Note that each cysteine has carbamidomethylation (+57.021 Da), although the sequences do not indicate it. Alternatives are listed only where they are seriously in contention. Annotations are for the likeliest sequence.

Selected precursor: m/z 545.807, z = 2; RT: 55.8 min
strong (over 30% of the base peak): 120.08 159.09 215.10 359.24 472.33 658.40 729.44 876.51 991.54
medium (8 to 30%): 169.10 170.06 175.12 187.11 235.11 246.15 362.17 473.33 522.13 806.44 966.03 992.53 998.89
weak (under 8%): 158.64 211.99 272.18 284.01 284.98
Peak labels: y5+ (658.40), imm. F (120.08), y6+ (729.44), y4+ (472.33), y7+ (876.51), imm. W (159.09), y8+ (991.54), y3+ (359.24), b2+ (215.10), y1+ (175.12), a2+ (187.11), b3+ (362.17), y2+ (246.15)
Best candidate: VDFAWILAR (secure, 99%)
Modifications: none
Elemental formula: C53H79N13O12
Theoretical neutral mass: 1089.5971 Da
Bond coverage: 8 of 8
Organism: Homo sapiens

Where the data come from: The specimen is from Homo sapiens. The experiment used HCD for fragmentation.